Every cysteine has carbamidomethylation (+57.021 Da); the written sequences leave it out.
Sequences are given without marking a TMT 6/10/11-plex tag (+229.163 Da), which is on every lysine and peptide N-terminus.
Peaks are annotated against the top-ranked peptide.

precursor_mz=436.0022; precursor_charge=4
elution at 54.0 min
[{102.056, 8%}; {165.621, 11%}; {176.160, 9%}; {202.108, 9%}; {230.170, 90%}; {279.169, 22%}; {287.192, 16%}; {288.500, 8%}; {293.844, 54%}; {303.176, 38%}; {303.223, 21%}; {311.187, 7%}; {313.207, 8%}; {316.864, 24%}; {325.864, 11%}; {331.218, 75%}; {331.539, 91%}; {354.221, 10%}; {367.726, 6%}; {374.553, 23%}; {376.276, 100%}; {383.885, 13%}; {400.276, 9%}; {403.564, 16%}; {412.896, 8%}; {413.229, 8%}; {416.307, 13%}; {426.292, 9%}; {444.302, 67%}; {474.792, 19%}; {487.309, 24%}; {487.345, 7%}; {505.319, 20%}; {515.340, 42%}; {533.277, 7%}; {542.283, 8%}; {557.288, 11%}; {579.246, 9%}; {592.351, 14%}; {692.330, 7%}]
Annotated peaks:
y1: 376.276
cleaved tag: 230.170
b1: 331.218
b2: 444.302
b3: 515.340
y2-H2O: 487.309
a1: 303.223
y2: 505.319
y3: 592.351
a2: 416.307
y7++: 557.288
b2-H2O: 426.292
Imm-E: 102.056
a3: 487.345
Peptide call: TLAILQIESEK with a calcium ion in place of two protons (+37.947 Da) (unlocalised) - strong
Protein: NADH dehydrogenase [ubiquinone] 1 beta subcomplex subunit 5, mitochondrial (Ndufb5, Q9CQH3)
Organism: Mus musculus
Precursor neutral mass: 1739.980 Da

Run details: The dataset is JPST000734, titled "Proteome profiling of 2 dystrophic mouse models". Species sampled: Mus musculus. The peptides come from proteins digested with trypsin. Mass spectrometer Q Exactive, fragmentation HCD.